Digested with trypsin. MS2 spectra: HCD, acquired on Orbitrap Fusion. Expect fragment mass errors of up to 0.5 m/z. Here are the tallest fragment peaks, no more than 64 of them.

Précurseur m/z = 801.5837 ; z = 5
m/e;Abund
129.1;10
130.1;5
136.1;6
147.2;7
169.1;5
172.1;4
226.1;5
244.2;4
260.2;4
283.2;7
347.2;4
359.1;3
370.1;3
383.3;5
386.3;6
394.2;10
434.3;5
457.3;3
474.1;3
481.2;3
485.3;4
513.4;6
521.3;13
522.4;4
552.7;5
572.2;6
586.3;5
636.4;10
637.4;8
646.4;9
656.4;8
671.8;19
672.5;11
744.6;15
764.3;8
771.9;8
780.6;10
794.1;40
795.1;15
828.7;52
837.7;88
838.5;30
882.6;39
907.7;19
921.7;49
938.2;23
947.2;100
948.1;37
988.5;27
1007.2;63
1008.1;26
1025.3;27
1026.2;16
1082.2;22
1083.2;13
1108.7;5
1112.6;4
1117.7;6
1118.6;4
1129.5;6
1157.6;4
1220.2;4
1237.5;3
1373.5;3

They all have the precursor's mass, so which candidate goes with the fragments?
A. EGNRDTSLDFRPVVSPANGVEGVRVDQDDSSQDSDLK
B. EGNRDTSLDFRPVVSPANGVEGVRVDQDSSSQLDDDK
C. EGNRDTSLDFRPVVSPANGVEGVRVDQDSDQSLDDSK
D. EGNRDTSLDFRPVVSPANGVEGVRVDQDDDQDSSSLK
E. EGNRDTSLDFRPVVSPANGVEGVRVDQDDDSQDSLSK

Candidate D. For the b and y ions, the match counts are 18 for A, 18 for B, 18 for C, 24 for D and 21 for E.

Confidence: 99%
Fragment annotation: 947.2 = y17 2+; 837.7 = b15 2+; 1007.2 = b19 2+; 921.7 = b17 2+; 794.1 = b14 2+; 882.6 = y16 2+; 1025.3 = y19 2+; 988.5 = b9; 1082.2 = y20 2+; 671.8 = b19 3+; 744.6 = b13 2+; 521.3 = y5; 129.1 = y1-H2O; 636.4 = y6; 646.4 = b11 2+; 656.4 = b6-NH3; 764.3 = y7; 283.2 = b3-H2O; 147.2 = y1; 572.2 = b5; 434.3 = y4; 169.1 = b2-H2O; 1108.7 = y21-H2O 2+; 522.4 = y5 M+1; 260.2 = y2; 347.2 = y3; 1237.5 = y11; 457.3 = b4